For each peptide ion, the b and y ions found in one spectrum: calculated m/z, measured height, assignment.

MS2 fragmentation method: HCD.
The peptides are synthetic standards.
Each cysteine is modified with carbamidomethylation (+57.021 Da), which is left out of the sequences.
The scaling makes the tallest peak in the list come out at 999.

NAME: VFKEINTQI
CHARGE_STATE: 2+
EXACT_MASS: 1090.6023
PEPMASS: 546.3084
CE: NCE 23
#1 132.10=400 = y1
#2 247.14=679 = b2
#3 260.16=360 = y2
#4 361.21=300 = y3
#5 366.21=40 = b6++
#6 375.24=140 = b3
#7 416.73=310 = b7++
#8 475.25=410 = y4
#9 480.76=949 = b8++
#10 496.77=40 = y8++
#11 504.28=200 = b4
#12 588.34=50 = y5
#13 617.37=729 = b5
#14 717.38=130 = y6
#15 731.41=519 = b6
#16 832.46=450 = b7
#17 845.47=999 = y7
#18 960.51=609 = b8
#19 992.54=330 = y8

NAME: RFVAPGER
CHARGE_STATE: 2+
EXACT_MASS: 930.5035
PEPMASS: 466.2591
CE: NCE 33
#1 175.12=999 = y1
#2 304.18=50 = b2
#3 403.25=110 = b3
#4 458.24=869 = y4
#5 474.28=579 = b4
#6 529.27=250 = y5
#7 628.36=569 = b6
#8 757.40=509 = b7
#9 775.41=679 = y7

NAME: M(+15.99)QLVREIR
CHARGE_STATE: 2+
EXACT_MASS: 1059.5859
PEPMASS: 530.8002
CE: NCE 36
#1 175.12=440 = y1
#2 276.10=70 = b2
#3 288.20=999 = y2
#4 389.19=20 = b3
#5 393.25=20 = y6++
#6 417.25=80 = y3
#7 457.28=150 = y7++
#8 644.35=20 = b5
#9 672.42=20 = y5
#10 773.40=140 = b6
#11 785.50=20 = y6

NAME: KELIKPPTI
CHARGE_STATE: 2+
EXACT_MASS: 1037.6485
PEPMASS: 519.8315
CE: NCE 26
#1 132.10=22 = y1
#2 233.15=22 = y2
#3 258.14=110 = b2
#4 330.20=55 = y3
#5 371.23=132 = b3
#6 403.76=55 = b7++
#7 427.26=999 = y4
#8 454.28=220 = b8++
#9 484.31=165 = b4
#10 555.35=340 = y5
#11 612.41=154 = b5
#12 668.43=209 = y6
#13 709.46=33 = b6
#14 781.52=527 = y7
#15 907.56=22 = b8
#16 910.56=516 = y8